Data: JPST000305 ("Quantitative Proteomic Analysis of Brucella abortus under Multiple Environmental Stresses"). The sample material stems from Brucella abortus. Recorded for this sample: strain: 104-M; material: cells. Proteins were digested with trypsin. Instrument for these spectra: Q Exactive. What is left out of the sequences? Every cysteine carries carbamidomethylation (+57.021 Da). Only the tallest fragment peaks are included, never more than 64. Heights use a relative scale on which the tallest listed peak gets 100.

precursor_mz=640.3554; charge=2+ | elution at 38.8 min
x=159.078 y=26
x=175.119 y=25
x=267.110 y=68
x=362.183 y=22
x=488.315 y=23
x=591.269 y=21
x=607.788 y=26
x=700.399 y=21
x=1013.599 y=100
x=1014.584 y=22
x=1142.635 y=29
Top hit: HELVTPSLVER [fairly high, 90%]
PTMs: none
Formula: C56H94N16O18
Calculated mass: 1278.6932 Da
Mass error: +2.4 ppm
Backbone bonds with an ion: 4 of 10
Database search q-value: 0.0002
From protein: FAS1-like dehydratase domain-containing protein (BruAb2_0162, Q579S8)
Organism: Brucella abortus
Measured neutral mass: 1278.696 Da
What each peak is:
x=159.078 y=26 unassigned
x=175.119 y=25 y1
x=267.110 y=68 b2
x=362.183 y=22 b3-18
x=488.315 y=23 unassigned
x=591.269 y=21 unassigned
x=607.788 y=26 unassigned
x=700.399 y=21 y6
x=1013.599 y=100 y9
x=1014.584 y=22 unassigned
x=1142.635 y=29 y10